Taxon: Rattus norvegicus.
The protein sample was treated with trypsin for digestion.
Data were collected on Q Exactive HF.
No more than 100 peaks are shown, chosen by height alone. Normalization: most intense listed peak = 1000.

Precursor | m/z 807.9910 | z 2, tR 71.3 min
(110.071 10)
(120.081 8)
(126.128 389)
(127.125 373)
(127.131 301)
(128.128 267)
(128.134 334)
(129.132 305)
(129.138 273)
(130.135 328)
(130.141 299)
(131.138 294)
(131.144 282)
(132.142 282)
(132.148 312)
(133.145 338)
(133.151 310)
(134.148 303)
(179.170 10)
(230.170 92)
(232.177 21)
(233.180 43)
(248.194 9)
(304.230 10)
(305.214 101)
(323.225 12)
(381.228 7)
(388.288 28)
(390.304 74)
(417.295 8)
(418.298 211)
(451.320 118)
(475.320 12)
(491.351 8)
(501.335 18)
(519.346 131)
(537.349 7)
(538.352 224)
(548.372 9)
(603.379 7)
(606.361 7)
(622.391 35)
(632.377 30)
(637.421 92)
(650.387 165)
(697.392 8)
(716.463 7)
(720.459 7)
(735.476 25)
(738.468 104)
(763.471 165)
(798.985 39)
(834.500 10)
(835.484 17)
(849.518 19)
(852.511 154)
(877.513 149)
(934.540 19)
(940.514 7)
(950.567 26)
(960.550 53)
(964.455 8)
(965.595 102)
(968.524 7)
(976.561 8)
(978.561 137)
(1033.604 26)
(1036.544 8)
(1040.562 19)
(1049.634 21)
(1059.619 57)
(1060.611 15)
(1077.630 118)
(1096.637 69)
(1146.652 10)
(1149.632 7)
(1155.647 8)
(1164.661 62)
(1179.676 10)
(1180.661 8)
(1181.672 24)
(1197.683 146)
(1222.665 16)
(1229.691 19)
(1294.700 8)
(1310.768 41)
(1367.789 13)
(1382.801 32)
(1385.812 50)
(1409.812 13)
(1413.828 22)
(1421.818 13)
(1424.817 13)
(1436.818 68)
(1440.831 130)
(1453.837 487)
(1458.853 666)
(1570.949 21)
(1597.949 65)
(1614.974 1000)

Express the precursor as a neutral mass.
By the relation M = (m/z − 1.00728) × 2, M is 1613.967 Da.

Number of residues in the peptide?
9 amino acid residues.

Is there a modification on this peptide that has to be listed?
Yes. To report: a TMTpro tag on the N-terminus and a TMTpro tag on K9.

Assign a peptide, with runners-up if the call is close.
[TMTpro]-LTMLNTVSK[TMTpro] [0.99]

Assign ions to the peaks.
reporter 126.128, reporter 127.125, reporter 127.131, reporter 128.128, reporter 128.134, reporter 129.132, reporter 129.138, reporter 130.135, reporter 130.141, reporter 131.138, reporter 131.144, reporter 132.142, reporter 132.148, reporter 133.145, reporter 133.151, reporter 134.148, intact tag 305.214, a1 390.304, b1 418.298, y1 451.320, a2 491.351, b2-18 501.335, b2 519.346, y2 538.352, a3 622.391, b3-18 632.377, y3 637.421, b3 650.387, y4-18 720.459, a4 735.476, y4 738.468, b4 763.471, precursor-18(2+) 798.985, y5-18 834.500, y5-17 835.484, a5 849.518, y5 852.511, b5 877.513, a6 950.567, b6-18 960.550, y6 965.595, b6 978.561, a7 1049.634, b7-18 1059.619, b7 1077.630, y7 1096.637, b8-18 1146.652, b8 1164.661, y8-18 1179.676, y8-17 1180.661, y8 1197.683, precursor 1614.974

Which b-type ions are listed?
b1, b2, b3, b4, b5, b6, b7 and b8.

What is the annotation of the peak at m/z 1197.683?
The identity of the m/z 1197.683 peak is y8: the last 8 residues (TMLNTVSK), charge 1+.

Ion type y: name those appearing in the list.
y1, y2, y3, y4, y5, y6, y7 and y8.

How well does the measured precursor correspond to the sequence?
From the calculated m/z, 807.9909, an error of +0.2 ppm follows.